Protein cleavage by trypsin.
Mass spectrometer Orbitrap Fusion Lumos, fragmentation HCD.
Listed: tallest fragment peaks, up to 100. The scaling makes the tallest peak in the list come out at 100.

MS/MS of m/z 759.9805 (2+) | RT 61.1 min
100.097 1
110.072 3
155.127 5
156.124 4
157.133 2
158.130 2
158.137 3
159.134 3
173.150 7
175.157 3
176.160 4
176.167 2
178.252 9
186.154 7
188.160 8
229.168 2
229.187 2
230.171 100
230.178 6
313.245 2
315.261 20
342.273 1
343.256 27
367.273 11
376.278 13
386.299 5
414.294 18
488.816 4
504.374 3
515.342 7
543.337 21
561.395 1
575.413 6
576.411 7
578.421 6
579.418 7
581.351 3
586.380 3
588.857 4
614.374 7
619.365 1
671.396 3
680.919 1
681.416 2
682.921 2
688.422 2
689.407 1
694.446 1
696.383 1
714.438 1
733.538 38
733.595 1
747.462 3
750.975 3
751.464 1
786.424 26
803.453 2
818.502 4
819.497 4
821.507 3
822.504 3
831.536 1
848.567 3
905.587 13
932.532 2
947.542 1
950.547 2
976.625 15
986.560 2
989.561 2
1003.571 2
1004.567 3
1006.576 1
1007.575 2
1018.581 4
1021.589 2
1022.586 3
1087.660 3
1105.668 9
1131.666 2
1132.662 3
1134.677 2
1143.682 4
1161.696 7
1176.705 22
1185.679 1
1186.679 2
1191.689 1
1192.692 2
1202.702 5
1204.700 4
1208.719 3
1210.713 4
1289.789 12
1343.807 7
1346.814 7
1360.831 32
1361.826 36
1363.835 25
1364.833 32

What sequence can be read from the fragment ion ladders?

The precursor has m/z 759.9805 and charge 2+, which gives a neutral mass of 1517.946 Da.

Here is the y series, read from the C-terminus and starting from water plus a proton (19.018):
y1 376.278: +357.260 = K(+229.16)
y2 733.538: +357.260 = K(+229.16)
y3 848.567: +115.029 = D
y4 905.587: +57.020 = G
y5 976.625: +71.038 = A
y6 1105.668: +129.043 = E
y7 1176.705: +71.037 = A
Mass difference, last y ion to MH+: 342.25 = L/I with the terminal +229.16

b series, N-terminal end first, starting from the mass of a proton (1.007):
b1 343.256: +342.249 = L/I with the terminal +229.16
b2 414.294: +71.038 = A
b3 543.337: +129.043 = E
b4 614.374: +71.037 = A
b5 671.396: +57.022 = G
b6 786.424: +115.028 = D
b7 1143.682: +357.258 = K(+229.16)
Between the last b ion and the whole peptide (MH+ - H2O): 357.26 = K(+229.16)

The spectrum matches (tmt)-LAEAGDK(tmt)K(tmt), whose calculated mass is 1517.939 Da. The ladders do not distinguish L from I.

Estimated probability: 0.99
Assigned peaks: 230.171 cleaved tag; 315.261 a1; 343.256 b1; 376.278 y1; 386.299 a2; 414.294 b2; 488.816 y5^2+; 515.342 a3; 543.337 b3; 586.380 a4; 588.857 y7^2+; 614.374 b4; 671.396 b5; 733.538 y2; 750.975 p-18^2+; 751.464 p-17^2+; 786.424 b6; 831.536 y3-17; 848.567 y3; 905.587 y4; 976.625 y5; 1087.660 y6-18; 1105.668 y6; 1143.682 b7; 1176.705 y7